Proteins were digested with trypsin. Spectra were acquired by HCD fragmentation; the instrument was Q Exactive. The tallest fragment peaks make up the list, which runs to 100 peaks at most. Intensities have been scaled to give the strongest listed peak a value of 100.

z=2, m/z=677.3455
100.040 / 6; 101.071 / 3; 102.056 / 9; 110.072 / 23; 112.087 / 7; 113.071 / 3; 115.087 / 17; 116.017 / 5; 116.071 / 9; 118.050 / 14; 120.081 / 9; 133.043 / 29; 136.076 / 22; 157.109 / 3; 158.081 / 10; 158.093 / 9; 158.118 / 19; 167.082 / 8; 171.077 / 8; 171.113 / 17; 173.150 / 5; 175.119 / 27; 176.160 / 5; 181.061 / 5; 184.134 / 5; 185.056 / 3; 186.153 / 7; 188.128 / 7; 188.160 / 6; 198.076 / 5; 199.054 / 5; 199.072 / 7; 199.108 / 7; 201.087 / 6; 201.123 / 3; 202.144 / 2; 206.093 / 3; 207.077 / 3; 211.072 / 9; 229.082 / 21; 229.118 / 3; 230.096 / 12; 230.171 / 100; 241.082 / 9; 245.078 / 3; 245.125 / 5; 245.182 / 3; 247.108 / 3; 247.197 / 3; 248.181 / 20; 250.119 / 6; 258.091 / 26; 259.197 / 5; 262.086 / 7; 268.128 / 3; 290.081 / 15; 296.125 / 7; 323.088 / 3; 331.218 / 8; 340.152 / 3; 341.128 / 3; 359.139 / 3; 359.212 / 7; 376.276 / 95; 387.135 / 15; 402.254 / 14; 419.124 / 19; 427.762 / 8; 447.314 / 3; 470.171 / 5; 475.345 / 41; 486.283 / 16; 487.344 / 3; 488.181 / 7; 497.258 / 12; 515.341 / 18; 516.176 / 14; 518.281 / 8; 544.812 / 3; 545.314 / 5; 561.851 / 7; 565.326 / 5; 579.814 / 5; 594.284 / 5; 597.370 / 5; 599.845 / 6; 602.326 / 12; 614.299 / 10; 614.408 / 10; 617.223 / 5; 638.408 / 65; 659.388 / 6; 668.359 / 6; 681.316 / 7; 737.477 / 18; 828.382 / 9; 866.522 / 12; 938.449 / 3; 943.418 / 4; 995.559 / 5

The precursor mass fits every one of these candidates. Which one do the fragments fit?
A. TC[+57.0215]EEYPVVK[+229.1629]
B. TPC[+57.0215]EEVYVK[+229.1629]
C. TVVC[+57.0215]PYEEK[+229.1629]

Choice B (TPC[+57.0215]EEVYVK[+229.1629]). Count the b and y ions that match: 3 for A, 10 for B and 2 for C.

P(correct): 90%
Fragment assignments: E immonium (102.056), C(cam) immonium (133.043), Y immonium (136.076), a2 (171.113), b2 (199.108), whole tag (230.171), b3-H2O (341.128), b3 (359.139), y1 (376.276), internal PC[+57.0215]E (387.135), internal C[+57.0215]EE (419.124), b4-H2O (470.171), y2 (475.345), b4 (488.181), internal PC[+57.0215]EE (516.176), b5 (617.223), y3 (638.408), y4 (737.477), y5 (866.522), y6 (995.559)